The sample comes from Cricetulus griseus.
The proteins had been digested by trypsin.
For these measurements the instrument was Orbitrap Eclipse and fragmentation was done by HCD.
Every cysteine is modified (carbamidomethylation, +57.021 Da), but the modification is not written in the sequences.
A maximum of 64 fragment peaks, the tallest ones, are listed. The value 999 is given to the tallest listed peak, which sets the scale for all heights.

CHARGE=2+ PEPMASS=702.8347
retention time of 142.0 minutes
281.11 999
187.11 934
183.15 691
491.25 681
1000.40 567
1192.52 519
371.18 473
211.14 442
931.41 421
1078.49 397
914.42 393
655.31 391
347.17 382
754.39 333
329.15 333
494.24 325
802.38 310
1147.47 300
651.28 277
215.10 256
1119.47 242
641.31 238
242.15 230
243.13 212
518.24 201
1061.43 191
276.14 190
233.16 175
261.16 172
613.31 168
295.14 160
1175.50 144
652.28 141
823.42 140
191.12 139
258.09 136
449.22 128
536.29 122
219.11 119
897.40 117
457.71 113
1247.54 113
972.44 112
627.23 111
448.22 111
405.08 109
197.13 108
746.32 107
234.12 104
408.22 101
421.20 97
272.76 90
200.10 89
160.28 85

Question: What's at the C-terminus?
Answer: Aspartate, symbol D.

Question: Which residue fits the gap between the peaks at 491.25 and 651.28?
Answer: The peaks are 160.03 apart, matching cysteine (C) with carbamidomethylation with residue mass 160.03.

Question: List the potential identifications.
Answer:
  FAQFFLCPLFD [99%]

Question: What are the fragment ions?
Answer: 281.11 [y2], 491.25 [y4], 651.28 [y5], 219.11 [b2], 347.17 [b3], 494.24 [b4], 641.31 [b5], 754.39 [b6], 914.42 [b7], 897.40 [b7-NH3], 191.12 [a2], 613.31 [a5], 371.18 [internal-LCP], 408.22 [internal-FFL], 518.24 [internal-FLCP], 536.29 [internal-QFFL]

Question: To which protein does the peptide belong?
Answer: Insulin-degrading enzyme (Ide, A0A9J7JGJ6), residues 166 to 176; the same sequence is also encoded elsewhere (other genes: 4).

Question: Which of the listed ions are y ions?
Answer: y2, y4 and y5.